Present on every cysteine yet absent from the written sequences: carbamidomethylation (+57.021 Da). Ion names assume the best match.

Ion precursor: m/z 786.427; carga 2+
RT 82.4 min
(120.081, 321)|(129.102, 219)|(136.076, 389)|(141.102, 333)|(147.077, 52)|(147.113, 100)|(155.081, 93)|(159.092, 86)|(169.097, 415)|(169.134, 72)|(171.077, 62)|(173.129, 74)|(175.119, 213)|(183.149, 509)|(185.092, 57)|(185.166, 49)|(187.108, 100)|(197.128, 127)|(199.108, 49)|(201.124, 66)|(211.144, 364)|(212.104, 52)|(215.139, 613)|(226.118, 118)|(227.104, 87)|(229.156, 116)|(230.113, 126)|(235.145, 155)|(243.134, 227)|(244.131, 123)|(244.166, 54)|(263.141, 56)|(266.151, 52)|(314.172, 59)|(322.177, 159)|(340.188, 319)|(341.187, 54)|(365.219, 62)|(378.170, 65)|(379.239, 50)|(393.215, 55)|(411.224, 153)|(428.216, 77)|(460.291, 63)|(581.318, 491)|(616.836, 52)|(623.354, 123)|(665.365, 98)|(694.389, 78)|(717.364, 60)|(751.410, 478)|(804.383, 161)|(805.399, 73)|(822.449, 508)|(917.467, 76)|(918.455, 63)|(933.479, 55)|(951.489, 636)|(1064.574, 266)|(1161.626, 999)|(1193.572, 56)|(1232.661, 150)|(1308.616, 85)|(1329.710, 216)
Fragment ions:
* 175.12 = y1 +R
* 460.29 = y4 +ATL
* 623.35 = y5 +Y
* 694.39 = y6 +A
* 751.41 = y7 +G
* 822.45 = y8 +A
* 951.49 = y9 +E
* 1064.57 = y10 +L
* 1161.63 = y11 +P
* 581.32 = y11(2+)
* 1232.66 = y12 +A
* 616.84 = y12(2+)
* 1329.71 = y13 +P
* 665.37 = y13(2+)
* 243.13 = b2 +EL
* 340.19 = b3 +P
* 411.22 = b4 +A
* 933.48 = y9-18
* 322.18 = b3-18
* 393.22 = b4-18
* 215.14 = a2
* 141.10 = internal-PA-28
* 169.10 = internal-PA
* 183.15 = internal-LP-28
* 211.14 = internal-LP
* 266.15 = internal-PAP
* 314.17 = internal-LEA
* 136.08 = imm(Y)
Ranking:
* ELPAPLEAGAYATLR - 99%
Modifications: none | Molecular formula: C71H114N18O22 | Intensity explained: 71% | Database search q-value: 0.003 | Observed mass: 1570.839 Da | Order taken from the database: E1-L2, A12-L14

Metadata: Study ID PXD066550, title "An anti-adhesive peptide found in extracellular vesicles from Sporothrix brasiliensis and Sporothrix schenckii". Sample from Sporothrix sp. Protein digestion was performed with trypsin. Instrument used: Orbitrap Exploris 480. Fragmentation used: HCD.